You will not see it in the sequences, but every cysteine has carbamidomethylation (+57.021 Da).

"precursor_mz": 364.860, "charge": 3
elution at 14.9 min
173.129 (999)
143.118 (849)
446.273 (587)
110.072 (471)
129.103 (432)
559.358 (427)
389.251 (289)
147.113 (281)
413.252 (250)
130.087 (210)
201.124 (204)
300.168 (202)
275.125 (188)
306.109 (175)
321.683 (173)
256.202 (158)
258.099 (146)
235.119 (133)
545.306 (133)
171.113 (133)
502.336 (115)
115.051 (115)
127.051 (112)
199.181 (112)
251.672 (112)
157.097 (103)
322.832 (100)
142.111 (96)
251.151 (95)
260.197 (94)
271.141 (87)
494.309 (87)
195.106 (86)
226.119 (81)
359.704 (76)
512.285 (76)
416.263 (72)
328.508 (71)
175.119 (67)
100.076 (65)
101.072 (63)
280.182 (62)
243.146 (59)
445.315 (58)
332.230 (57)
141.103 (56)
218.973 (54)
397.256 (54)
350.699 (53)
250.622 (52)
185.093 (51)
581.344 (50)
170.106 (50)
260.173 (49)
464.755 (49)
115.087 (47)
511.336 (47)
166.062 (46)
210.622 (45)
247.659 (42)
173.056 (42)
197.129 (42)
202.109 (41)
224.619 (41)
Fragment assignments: imm(Q) 101.072, imm(H) 110.072, y1-H2O 129.103, y1-NH3 130.087, y1 147.113, y4 2+ 247.659, y2 260.197, y6-H2O 2+ 350.699, y6 2+ 359.704, y3 397.256, y8-NH3 2+ 464.755, y4 494.309, y5 581.344
Putative IDs:
1. M[Oxidation]QVHSPHLK (almost certain)
Modifications: oxidation on M1
Formula: C47H77N15O13S
Monoisotopic mass: 1091.5546 Da
Share of listed intensity explained: 21%
Backbone bonds with an ion: 6 of 8
From protein: Inositol polyphosphate 4-phosphatase type II (INPP4B, O15327)
Position in protein: 349-357
Organism: Homo sapiens
Measured neutral mass: 1091.558 Da
Residues whose order the peaks leave open: M1-V3

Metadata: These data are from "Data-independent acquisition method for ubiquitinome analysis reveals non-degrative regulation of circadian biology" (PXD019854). Species: Homo sapiens. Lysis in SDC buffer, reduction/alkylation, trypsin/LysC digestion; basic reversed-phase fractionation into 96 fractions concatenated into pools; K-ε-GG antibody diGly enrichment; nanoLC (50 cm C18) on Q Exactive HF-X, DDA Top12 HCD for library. The sample: strain: U2OS; material: cells; treatment: MG132 (proteasome inhibitor); dose: 10 µM; time: 4 h; medium: DMEM with 10% fetal bovine serum; extract: diGly (K-ε-GG) antibody enrichment; fraction: pool P1. Digestion enzyme: trypsin. Fragmented by HCD.